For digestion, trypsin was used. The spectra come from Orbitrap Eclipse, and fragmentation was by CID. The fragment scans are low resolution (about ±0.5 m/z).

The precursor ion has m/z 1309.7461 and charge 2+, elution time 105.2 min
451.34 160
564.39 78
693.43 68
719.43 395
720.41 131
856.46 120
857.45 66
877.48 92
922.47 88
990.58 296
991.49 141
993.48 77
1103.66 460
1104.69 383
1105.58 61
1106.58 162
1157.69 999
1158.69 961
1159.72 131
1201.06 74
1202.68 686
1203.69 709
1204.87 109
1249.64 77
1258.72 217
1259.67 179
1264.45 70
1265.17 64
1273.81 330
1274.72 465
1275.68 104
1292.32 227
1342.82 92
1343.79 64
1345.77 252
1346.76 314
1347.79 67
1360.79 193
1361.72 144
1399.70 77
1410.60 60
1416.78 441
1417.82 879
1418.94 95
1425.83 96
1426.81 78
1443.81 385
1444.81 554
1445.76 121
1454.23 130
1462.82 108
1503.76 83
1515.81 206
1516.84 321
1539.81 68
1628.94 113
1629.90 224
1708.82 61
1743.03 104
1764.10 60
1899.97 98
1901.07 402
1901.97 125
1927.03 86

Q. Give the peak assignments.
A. 451.34 y1 | 564.39 y2 | 693.43 y3 | 856.46 y4 | 1157.69 y7 | 1258.72 y8 | 1345.77 y9 | 1416.78 y10 | 1515.81 y11 | 1628.94 y12 | 1899.97 y15 | 719.43 b3 | 877.48 b5 | 990.58 b6 | 1103.66 b7 | 1202.68 b8 | 1273.81 b9 | 1360.79 b10 | 1399.70 y10-NH3 | 1342.82 b10-H2O | 1443.81 b11-H2O | 720.41 b3 iso1 | 857.45 y4 iso1 | 991.49 b6 iso1 | 1104.69 b7 iso1 | 1259.67 y8 iso1 | 1361.72 b10 iso1

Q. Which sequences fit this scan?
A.
* (+304.21)-LWDGTLLVASTPGFYEIK(+304.21): 0.99

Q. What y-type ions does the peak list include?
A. y1, y2, y3, y4, y7, y8, y9, y10, y11, y12 and y15.

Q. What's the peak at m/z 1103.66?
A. Ion: b7. m/z: 1103.66. Corresponds to the first 7 residues (LWDGTLL), charge 1+.

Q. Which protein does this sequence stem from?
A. Uncharacterized protein (KY5_2764c, A0A291Q836), residues 188 to 205.